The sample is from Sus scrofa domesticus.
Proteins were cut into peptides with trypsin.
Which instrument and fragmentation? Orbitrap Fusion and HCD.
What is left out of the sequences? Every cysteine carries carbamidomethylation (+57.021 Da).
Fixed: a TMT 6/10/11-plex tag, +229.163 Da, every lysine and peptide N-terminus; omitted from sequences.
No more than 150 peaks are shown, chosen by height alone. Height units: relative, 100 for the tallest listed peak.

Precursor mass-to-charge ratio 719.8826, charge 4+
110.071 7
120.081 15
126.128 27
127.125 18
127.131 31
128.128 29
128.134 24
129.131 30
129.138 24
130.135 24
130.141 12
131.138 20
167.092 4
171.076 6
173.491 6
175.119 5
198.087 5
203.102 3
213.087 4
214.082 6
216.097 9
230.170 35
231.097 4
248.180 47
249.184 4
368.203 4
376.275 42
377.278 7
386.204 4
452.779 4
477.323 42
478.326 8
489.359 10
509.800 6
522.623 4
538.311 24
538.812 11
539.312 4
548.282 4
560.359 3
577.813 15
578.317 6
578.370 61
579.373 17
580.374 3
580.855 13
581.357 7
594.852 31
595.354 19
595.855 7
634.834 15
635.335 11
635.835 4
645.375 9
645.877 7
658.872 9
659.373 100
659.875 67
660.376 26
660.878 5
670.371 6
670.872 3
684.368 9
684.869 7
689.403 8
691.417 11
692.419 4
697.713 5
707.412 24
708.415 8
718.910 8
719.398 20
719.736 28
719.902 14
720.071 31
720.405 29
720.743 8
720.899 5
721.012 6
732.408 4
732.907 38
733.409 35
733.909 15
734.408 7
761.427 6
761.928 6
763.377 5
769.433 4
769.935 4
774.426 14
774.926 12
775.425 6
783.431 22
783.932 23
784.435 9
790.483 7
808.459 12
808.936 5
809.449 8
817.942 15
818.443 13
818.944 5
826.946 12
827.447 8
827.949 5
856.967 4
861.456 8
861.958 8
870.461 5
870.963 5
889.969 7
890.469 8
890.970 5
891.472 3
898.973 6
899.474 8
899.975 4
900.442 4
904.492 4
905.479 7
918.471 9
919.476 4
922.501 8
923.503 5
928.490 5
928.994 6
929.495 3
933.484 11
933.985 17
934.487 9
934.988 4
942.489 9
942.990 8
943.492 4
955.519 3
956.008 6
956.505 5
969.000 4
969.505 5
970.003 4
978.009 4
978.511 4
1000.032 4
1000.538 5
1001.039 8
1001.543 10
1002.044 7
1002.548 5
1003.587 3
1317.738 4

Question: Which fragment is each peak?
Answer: 120.081 -> Imm-F | 126.128 -> reporter | 127.125 -> reporter | 127.131 -> reporter | 128.128 -> reporter | 128.134 -> reporter | 129.131 -> reporter | 129.138 -> reporter | 130.135 -> reporter | 130.141 -> reporter | 131.138 -> reporter | 198.087 -> int(NT-H2O) | 203.102 -> int(TT) | 213.087 -> int(TE-H2O) | 216.097 -> int(NT) | 230.170 -> tag ion | 231.097 -> int(TE) | 376.275 -> y1 | 377.278 -> y1 isotope | 452.779 -> b4^2+ | 477.323 -> y2 | 478.326 -> y2 isotope | 509.800 -> b5^2+ | 538.311 -> b6^2+ | 538.812 -> b6^2+ isotope | 539.312 -> b6^2+ 2nd isotope | 560.359 -> y3-H2O | 578.370 -> y3 | 579.373 -> y3 isotope | 580.374 -> y3 2nd isotope | 594.852 -> b7^2+ | 595.354 -> b7^2+ isotope | 595.855 -> b7^2+ 2nd isotope | 659.373 -> b8^2+ | 659.875 -> b8^2+ isotope | 660.376 -> b8^2+ 2nd isotope | 660.878 -> b8^2+ 3rd isotope | 689.403 -> y4-H2O | 707.412 -> y4 | 708.415 -> y4 isotope | 732.907 -> b9^2+ | 733.409 -> b9^2+ isotope | 733.909 -> b9^2+ 2nd isotope | 734.408 -> b9^2+ 3rd isotope | 774.426 -> b10-H2O^2+ | 774.926 -> b10-H2O^2+ isotope | 775.425 -> b10-H2O^2+ 2nd isotope | 783.431 -> b10^2+ | 783.932 -> b10^2+ isotope | 784.435 -> b10^2+ 2nd isotope | 808.459 -> y5 | 817.942 -> b11-H2O^2+ | 818.443 -> b11-H2O^2+ isotope | 818.944 -> b11-H2O^2+ 2nd isotope | 826.946 -> b11^2+ | 827.447 -> b11^2+ isotope | 827.949 -> b11^2+ 2nd isotope | 861.456 -> b12-H2O^2+ | 861.958 -> b12-H2O^2+ isotope | 870.461 -> b12^2+ | 870.963 -> b12^2+ isotope | 889.969 -> b13-H2O^2+ | 890.469 -> b13-H2O^2+ isotope | 890.970 -> b13-H2O^2+ 2nd isotope | 891.472 -> b13-H2O^2+ 3rd isotope | 898.973 -> b13^2+ | 899.474 -> b13^2+ isotope | 899.975 -> b13^2+ 2nd isotope | 904.492 -> y6-H2O | 905.479 -> y6-NH3 | 922.501 -> y6 | 923.503 -> y6 isotope | 933.484 -> b14-H2O^2+ | 933.985 -> b14-NH3^2+ | 934.487 -> b14-NH3^2+ isotope | 934.988 -> b14-NH3^2+ 2nd isotope | 942.489 -> b14^2+ | 942.990 -> b14^2+ isotope | 943.492 -> b14^2+ 2nd isotope | 969.000 -> b15-H2O^2+ | 969.505 -> b15-H2O^2+ isotope | 970.003 -> b15-H2O^2+ 2nd isotope | 978.009 -> b15^2+ | 978.511 -> b15^2+ isotope | 1317.738 -> b8

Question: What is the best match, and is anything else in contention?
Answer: TKSENGLEFTSSGSANTETTK
Probability correct: 0.99

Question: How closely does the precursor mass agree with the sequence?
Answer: With a calculated m/z of 719.8828, the error comes to -0.2 ppm.

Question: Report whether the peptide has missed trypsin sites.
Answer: The chain stayed uncut after K2, which makes 1.

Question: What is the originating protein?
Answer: Non-selective voltage-gated ion channel VDAC1 (VDAC1, Q9MZ16), residues 33 to 53.

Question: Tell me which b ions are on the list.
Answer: b4, b5, b6, b7, b8, b9, b10, b11, b12, b13, b14 and b15.